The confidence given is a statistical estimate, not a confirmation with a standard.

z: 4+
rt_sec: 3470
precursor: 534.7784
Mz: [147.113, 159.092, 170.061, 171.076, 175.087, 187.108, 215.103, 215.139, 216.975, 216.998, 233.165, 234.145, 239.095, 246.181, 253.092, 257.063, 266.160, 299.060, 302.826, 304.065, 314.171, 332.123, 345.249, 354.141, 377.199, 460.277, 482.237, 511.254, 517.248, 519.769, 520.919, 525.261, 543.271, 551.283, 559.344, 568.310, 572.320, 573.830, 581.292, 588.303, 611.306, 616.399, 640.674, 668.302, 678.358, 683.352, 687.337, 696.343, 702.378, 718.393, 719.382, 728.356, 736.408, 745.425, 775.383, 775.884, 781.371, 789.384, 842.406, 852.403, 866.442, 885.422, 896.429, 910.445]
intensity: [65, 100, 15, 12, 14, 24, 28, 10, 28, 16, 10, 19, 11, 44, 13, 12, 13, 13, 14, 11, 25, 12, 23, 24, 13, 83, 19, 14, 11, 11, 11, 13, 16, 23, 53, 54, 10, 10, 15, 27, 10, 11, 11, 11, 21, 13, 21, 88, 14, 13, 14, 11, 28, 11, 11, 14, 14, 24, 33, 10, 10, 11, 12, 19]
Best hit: TDHKGELPRGWNWVDVVK (prob. 0.99)
Mods: none | Calculated monoisotopic mass: 2135.0912 Da | Precursor mass error: -3.1 ppm | Protein: RWD domain-containing protein 4 (Rwdd4, Q9CPR1) | Observed mass: 2135.084 Da | Residues whose order the peaks leave open: T1-D2, G5-E6, P8-N12
Fragment matches: 159.092 imm. W, 696.343 b12++, 460.277 y4+, 147.113 y1+, 559.344 y5+, 246.181 y2+, 215.103 internal VD, 314.171 internal VDV, 354.141 b3+, 187.108 internal VD-CO, 789.384 b13++, 345.249 y3+, 678.358 y11++, 687.337 b12-H2O++, 482.237 b4+, 543.271 y9-NH3++, 266.160 internal HK, 253.092 internal DH, 896.429 b15++, 668.302 b6+, 640.674 y16+++, 745.425 y6+, 611.306 internal PRGWN

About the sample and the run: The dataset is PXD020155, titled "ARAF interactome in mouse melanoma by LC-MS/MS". The sample under study is from Mus musculus. The sample: strain: NRAS-mutated mouse melanoma cells; material: cultured melanoma cells; medium: HAM F-12 with 10% fetal bovine serum; extract: anti-ARAF immunoprecipitation, on-bead tryptic digest. The peptides come from proteins digested with trypsin. Recorded with HCD fragmentation (instrument: Q Exactive HF-X).